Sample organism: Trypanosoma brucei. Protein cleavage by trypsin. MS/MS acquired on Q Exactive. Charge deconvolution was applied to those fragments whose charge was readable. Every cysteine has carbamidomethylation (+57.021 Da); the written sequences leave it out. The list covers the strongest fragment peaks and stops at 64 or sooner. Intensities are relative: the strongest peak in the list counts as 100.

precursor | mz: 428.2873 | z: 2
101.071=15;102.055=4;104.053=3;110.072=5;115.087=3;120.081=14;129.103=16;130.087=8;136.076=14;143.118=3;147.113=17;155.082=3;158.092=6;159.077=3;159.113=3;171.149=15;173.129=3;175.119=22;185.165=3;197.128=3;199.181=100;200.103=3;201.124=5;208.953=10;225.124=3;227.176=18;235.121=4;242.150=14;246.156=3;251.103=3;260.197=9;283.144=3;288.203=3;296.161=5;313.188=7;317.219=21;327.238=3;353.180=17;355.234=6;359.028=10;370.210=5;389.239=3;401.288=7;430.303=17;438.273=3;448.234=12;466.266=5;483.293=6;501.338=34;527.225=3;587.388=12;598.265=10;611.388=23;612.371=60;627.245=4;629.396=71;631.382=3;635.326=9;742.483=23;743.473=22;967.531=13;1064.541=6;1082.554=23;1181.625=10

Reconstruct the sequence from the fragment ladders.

Charge 2+ and m/z 428.2873 put the neutral mass of the precursor at 854.560 Da.

The y ions, taken from the C-terminus, build up from water plus a proton (19.018):
y1 147.113: +128.095 = K
y2 260.197: +113.084 = L/I
y3 317.219: +57.022 = G
y4 430.303: +113.084 = L/I
y5 501.338: +71.035 = A
y6 629.396: +128.058 = Q
y7 742.483: +113.087 = L/I
Intact peptide (MH+) less the final y ion: 113.08 = L/I

b ladder, read from the N-terminal end, beginning with a proton (1.007):
b2 227.176: +226.169 = perhaps L/I + L/I
b3 355.234: +128.058 = Q

For the matched peptide, LLQALGLK, the calculated mass is 854.559 Da. The ladders do not distinguish L from I.

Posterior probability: 99%
Labelled peaks:
101.071  Q immonium
129.103  y1-H2O
130.087  y1-NH3
147.113  y1
199.181  a2
200.103  QA internal
227.176  b2
242.150  LQ internal
260.197  y2
313.188  LQA internal
317.219  y3
327.238  a3
355.234  b3
370.210  QALG internal
430.303  y4
501.338  y5
612.371  y6-NH3
629.396  y6
742.483  y7